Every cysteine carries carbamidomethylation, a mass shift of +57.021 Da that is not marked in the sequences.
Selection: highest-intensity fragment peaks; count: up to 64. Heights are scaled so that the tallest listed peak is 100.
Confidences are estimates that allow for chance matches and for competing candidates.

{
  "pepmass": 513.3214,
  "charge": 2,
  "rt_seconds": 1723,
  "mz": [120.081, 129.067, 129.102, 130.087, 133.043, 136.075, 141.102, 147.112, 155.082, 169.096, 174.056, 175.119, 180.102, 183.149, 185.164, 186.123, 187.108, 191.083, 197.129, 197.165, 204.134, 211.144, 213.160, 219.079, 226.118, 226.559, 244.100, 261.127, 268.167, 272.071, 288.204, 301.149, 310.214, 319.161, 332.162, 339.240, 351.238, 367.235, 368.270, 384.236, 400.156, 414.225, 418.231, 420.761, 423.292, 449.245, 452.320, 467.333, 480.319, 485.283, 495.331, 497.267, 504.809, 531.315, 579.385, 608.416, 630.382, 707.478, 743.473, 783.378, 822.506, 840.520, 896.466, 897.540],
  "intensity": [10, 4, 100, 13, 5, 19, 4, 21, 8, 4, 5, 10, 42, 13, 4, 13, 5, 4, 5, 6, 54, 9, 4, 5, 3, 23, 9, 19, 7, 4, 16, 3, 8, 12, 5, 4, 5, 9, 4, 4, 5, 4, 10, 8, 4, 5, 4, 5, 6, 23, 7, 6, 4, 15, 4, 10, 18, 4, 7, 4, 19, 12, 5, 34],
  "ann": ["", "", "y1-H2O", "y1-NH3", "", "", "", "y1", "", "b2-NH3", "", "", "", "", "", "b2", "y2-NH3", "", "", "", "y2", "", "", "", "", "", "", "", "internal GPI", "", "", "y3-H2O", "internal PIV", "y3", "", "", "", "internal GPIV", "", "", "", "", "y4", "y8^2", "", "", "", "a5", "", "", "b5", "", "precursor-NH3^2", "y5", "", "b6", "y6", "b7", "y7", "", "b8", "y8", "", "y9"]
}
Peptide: KGPIVIVDGK
Match confidence: 99%
Mass error: +0.2 ppm
Matched intensity: 56%
Bond coverage: 9 of 9
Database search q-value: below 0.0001
Protein's organism: Fervidobacterium pennivorans
Precursor neutral mass: 1024.628 Da
Stretches of unproven order: none

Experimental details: This one is from Fervidobacterium pennivorans DSM 9078. Enzyme: trypsin. The experiment used Orbitrap Exploris 480 as its mass spectrometer.